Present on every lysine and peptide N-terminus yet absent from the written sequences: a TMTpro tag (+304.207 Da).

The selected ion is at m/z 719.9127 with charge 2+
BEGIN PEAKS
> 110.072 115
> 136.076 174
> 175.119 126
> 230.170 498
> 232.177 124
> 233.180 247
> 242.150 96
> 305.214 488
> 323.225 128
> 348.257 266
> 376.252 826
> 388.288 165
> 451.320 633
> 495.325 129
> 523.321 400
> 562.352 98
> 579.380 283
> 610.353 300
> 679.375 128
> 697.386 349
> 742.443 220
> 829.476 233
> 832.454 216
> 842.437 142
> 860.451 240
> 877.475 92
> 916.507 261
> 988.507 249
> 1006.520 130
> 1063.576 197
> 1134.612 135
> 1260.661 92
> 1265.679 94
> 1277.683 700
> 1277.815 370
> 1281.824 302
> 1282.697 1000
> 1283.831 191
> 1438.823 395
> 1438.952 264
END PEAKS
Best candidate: AFSSYQK (almost certain, 99%)
Error: -0.3 ppm | Matched intensity: 56% | Bond coverage: 6 of 6 | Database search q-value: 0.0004 | Neutral mass: 1437.811 Da | Order taken from the database: none
Peak annotations:
136.076  imm. Y
305.214  tag ion
348.257  a1
376.252  b1
451.320  y1
495.325  a2
523.321  b2
562.352  y2-17
579.380  y2
610.353  b3
679.375  b4-18
697.386  b4
742.443  y3
829.476  y4
832.454  a5
842.437  b5-18
860.451  b5
916.507  y5
988.507  b6
1063.576  y6
1438.823  p

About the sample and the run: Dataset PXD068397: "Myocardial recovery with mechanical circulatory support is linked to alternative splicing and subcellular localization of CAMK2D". Taxon: Homo sapiens. The peptides result from digestion with trypsin. Data acquired on Q Exactive HF-X. Fragment peaks have been charge-reduced to 1+ wherever their charge could be determined.